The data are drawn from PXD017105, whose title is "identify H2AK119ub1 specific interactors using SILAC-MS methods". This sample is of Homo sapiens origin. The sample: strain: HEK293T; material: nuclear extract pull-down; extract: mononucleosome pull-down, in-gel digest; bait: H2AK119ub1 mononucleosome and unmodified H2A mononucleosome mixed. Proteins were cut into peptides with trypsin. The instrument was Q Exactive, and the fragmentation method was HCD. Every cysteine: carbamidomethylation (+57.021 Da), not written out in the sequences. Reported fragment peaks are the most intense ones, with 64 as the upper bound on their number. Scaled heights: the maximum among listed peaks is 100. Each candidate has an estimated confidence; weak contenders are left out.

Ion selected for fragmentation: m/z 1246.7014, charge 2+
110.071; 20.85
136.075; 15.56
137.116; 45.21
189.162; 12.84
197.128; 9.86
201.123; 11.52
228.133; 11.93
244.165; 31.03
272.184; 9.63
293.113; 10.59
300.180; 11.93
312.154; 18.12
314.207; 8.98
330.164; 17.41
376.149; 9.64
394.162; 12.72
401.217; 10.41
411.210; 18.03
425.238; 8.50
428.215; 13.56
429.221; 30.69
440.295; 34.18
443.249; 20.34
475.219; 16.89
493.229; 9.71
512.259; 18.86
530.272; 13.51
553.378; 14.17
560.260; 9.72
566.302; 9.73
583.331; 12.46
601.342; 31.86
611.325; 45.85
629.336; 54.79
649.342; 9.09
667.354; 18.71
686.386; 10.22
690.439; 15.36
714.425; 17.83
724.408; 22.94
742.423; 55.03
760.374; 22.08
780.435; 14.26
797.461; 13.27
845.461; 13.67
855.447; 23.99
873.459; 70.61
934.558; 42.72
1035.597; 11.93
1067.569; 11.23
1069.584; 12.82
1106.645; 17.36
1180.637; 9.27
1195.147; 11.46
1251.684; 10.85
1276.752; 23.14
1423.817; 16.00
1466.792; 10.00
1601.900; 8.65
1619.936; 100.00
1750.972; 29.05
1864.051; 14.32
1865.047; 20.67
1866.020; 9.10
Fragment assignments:
110.071  Imm-H
136.075  Imm-Y
137.116  y1-H2O+
197.128  int PV
201.123  int TV
272.184  a2+
293.113  int YE
300.180  b2+
312.154  int ETV-H2O
314.207  int TVI
330.164  int ETV
376.149  int YET-H2O
394.162  int YET
401.217  int PVFG
411.210  b3-H2O+
429.221  b3+
440.295  y4+
443.249  int ETVI
493.229  int YETV
512.259  b4-H2O+
530.272  b4+
553.378  y5+
601.342  a5+
611.325  b5-H2O+
629.336  b5+
667.354  int PFHIAT
690.439  y6+
714.425  a6+
724.408  b6-H2O+
742.423  b6+
845.461  a7+
855.447  b7-H2O+
873.459  b7+
934.558  y8+
1035.597  y9+
1069.584  b9+
1106.645  y10+
1276.752  y12+
1423.817  y13+
1619.936  y15+
1750.972  y16+
1864.051  y17+
1865.047  y17+ isotope
Putative peptide: K[+8.0142]YETVIMPVFGIATPFHIATIK[+8.0142] (confidence 0.99)
Mass error: -0.1 ppm | Bonds covered: 14 of 21 | Taxon: Homo sapiens | Order not fixed by the main ion series: K1-Y2, P8-V9, G11-I12, P15-F16, A19-K22